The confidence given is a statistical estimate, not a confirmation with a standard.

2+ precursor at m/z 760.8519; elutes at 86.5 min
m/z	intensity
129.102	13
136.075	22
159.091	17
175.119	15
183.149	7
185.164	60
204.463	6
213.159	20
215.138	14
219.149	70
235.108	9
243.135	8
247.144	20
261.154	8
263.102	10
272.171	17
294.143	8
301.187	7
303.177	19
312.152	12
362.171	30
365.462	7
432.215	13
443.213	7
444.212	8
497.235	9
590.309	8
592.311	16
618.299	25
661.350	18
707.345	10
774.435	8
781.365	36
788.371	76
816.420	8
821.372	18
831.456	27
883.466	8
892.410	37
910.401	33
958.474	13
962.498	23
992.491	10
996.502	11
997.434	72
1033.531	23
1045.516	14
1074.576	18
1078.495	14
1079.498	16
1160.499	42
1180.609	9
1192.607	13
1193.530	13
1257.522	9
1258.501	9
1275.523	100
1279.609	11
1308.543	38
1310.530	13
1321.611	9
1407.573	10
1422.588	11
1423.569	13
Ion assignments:
185.16,a2
1308.54,y11
892.41,y8
213.16,b2
821.37,y7
159.09,imm. W
592.31,y5
1079.50,y9 isotope
1078.50,y9
1193.53,y10
129.10,y1-H2O
707.35,y6
443.21,b4
Rank 1: IVDDWANDGW(diox)GLK
Match confidence: 85%
Alternatives: another sequence or form [15%]
Mods: dioxidation on W10
Formula: C68H97N17O23
Monoisotopic mass: 1519.6943 Da
Precursor mass error: -3.3 ppm
Explained intensity: 22%
Taxon: Homo sapiens
Observed mass: 1519.689 Da

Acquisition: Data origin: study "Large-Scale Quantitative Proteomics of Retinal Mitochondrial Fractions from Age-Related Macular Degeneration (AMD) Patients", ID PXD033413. The origin of the sample is Homo sapiens. Sample details: material: retinal pigment epithelium, organelle-enriched fraction; clinical group: early AMD (Minnesota Grading System stage 2). Protease used: trypsin. Acquisition was done on Orbitrap Fusion Lumos.